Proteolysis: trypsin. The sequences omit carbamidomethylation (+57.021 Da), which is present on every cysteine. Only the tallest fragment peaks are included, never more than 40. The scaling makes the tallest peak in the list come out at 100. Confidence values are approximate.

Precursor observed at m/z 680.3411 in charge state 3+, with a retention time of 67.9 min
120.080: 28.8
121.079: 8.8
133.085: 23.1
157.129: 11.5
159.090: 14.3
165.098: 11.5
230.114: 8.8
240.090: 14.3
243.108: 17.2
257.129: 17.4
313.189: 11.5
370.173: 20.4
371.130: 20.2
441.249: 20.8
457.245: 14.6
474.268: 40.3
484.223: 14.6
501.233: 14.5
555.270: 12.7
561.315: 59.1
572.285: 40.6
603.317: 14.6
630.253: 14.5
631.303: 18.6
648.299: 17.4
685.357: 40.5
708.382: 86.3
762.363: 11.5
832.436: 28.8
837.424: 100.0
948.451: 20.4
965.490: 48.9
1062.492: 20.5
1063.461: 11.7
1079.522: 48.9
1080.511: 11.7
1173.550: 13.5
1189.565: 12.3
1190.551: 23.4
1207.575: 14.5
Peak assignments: {"561.32": "y4", "708.38": "y5 +F", "837.42": "y6 +E", "965.49": "y7 +Q", "1079.52": "y8 +N", "1207.58": "y9 +Q", "313.19": "b3 +AIQ", "441.25": "b4 +Q", "572.29": "b5 +M", "685.36": "b6 +L", "832.44": "b7 +F", "948.45": "y7-NH3", "1062.49": "y8-NH3", "1189.57": "y9-H2O", "1190.55": "y9-NH3", "555.27": "b5-NH3", "243.11": "int. QN", "120.08": "imm. F", "159.09": "imm. W"}
Interpretation: AIQQMLFQNQEFSWLR
Reliability: high, 99%
Also possible: none in contention
Chemical formula: C93H139N25O25S
Error: -3.9 ppm
Share of listed intensity explained: 66%
Precursor neutral mass: 2038.001 Da